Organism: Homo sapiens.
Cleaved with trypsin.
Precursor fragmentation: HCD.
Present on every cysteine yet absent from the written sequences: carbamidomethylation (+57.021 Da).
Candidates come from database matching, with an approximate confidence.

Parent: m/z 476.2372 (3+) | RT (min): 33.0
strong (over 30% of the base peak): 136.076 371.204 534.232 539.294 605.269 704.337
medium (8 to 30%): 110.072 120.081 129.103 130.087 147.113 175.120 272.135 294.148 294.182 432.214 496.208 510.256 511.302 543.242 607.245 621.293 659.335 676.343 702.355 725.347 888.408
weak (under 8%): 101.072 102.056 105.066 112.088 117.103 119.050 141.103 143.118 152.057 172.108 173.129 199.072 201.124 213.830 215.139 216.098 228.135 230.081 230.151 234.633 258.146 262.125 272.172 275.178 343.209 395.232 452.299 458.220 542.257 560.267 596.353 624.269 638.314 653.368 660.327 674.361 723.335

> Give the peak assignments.
y1 +K at 147.113 | y2 +F at 294.182 | y3 +T at 395.232 | y4 +D at 510.256 | y5 +Q at 638.314 | y6 +S at 725.347 | y7 +Y at 888.408 | b2 +RD at 272.135 | b3 +V at 371.204 | b4^2 +P at 234.633 | b5 +A at 539.294 | b6 +Y at 702.355 | y1-H2O at 129.103 | y1-NH3 at 130.087 | y5-NH3 at 621.293 | a3 at 343.209 | a5 at 511.302 | a6 at 674.361 | internal SQ at 216.098 | imm. Q at 101.072 | imm. R-NH3 at 112.088 | imm. F at 120.081 | imm. Y at 136.076

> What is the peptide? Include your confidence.
#1 RDVPAYSQDTFK, near certain, 99%

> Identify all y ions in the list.
y1, y2, y3, y4, y5, y6 and y7.

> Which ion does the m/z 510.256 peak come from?
The ion at m/z 510.256 is y4, corresponding to the last 4 residues (DTFK), charge 1+.

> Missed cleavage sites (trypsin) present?
1 left uncut: after R1.